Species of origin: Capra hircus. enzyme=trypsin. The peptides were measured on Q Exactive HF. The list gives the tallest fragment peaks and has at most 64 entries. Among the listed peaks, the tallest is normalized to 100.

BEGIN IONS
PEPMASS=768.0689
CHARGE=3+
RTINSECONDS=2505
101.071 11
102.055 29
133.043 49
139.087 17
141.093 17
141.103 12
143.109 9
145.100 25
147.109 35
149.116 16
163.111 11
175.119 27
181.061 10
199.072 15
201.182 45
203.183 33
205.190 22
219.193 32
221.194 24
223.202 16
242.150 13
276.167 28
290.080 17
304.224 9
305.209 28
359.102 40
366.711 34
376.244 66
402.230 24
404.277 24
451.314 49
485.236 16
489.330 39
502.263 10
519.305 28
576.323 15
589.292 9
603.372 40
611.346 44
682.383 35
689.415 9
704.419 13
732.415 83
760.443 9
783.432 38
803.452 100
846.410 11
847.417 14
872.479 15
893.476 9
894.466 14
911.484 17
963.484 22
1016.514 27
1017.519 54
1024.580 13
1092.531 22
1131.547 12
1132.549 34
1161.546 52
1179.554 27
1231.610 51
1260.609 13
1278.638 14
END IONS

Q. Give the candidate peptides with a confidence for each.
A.
1. [iTRAQ8plex]-ALNEAC[Carbamidomethyl]ESVIQTAC[Carbamidomethyl]K[iTRAQ8plex]	0.99

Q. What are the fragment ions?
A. 451.314 y1, 611.346 y2, 682.383 y3, 783.432 y4, 911.484 y5, 1024.580 y6, 376.244 b1, 489.330 b2, 603.372 b3, 732.415 b4, 803.452 b5, 963.484 b6, 1092.531 b7, 1179.554 b8, 1278.638 b9, 893.476 y5-H2O, 894.466 y5-NH3, 1161.546 b8-H2O, 1260.609 b9-H2O, 704.419 a4, 242.150 int. IQ, 290.080 int. C[Carbamidomethyl]E, 101.071 imm Q, 102.055 imm E, 133.043 imm C(cam), 305.209 intact tag
Probable co-eluting peptide: [iTRAQ8plex]-VDGIAWSPETR (2+, m/z 767.91): 175.119 y1, 276.167 y2, 502.263 y4, 519.305 b2, 576.323 b3, 589.292 y5, 760.443 b5, 846.410 y7, 1016.514 y9